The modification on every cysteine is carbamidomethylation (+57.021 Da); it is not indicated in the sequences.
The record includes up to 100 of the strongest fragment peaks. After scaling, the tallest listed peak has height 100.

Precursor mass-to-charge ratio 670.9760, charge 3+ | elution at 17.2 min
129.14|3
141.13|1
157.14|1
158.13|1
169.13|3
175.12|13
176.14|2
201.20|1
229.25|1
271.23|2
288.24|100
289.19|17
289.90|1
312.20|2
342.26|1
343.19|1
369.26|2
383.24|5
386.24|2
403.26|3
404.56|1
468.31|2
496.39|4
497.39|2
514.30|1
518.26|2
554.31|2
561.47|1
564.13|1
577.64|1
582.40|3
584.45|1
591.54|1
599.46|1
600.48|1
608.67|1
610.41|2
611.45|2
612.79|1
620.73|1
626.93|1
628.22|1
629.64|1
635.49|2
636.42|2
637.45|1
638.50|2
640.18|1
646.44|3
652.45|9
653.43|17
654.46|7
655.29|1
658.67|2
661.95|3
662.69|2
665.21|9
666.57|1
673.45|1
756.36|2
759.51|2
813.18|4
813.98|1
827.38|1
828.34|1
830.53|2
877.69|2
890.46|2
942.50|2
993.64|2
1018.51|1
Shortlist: {"QEEPGREATADASDGQPPR": 0.90}
Modified residues: none
Theoretical neutral mass: 2009.9039 Da
Precursor mass error: +1.1 ppm
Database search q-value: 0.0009
Organism: Toxoplasma gondii
Precursor neutral mass: 2009.906 Da
Peak labels: 175.12: y1+ | 652.45: y6-NH3+ | 665.21: precursor-H2O+++

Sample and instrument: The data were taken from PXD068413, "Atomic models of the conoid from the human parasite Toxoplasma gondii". Sample: Toxoplasma gondii. Protease: trypsin. Measured on Orbitrap Eclipse. Fragment masses are of low resolution, good to about 0.5 m/z.